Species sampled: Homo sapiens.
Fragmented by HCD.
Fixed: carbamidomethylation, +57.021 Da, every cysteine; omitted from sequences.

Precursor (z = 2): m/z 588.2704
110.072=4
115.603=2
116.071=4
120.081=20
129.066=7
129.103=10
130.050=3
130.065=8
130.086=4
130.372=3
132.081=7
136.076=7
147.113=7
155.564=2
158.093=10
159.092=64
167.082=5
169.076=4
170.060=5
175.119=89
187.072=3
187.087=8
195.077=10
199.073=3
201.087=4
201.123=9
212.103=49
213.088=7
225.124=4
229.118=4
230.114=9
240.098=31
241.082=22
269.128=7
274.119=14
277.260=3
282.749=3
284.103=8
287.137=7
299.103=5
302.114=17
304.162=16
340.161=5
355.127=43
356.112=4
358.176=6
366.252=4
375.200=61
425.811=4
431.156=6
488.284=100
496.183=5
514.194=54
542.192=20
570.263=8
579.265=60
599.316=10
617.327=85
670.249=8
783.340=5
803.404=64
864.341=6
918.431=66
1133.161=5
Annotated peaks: 158.09 y1-NH3, 159.09 Imm-W, 175.12 y1, 201.09 int. AE, 230.11 a2, 240.10 b2-H2O, 241.08 b2-NH3, 274.12 int. DW-CO, 287.14 y2-NH3, 302.11 int. DW, 304.16 y2, 355.13 b3-H2O, 356.11 b3-NH3, 358.18 y3-NH3, 375.20 y3, 431.16 int. EDW, 488.28 y4, 542.19 b4-NH3, 579.27 p-H2O(2+), 599.32 y5-H2O, 617.33 y5, 670.25 b5-H2O, 803.40 y6, 918.43 y7
First choice: QEDWELAER (99%)
Modifications: none; Mass error: +0.7 ppm; Intensity explained: 72%; Cleavages seen: 7 of 8; Protein: Rab5 GDP/GTP exchange factor (RABGEF1, Q9UJ41); Species: Homo sapiens; Neutral mass: 1174.526 Da; Order not shown by the fragments: Q1-E2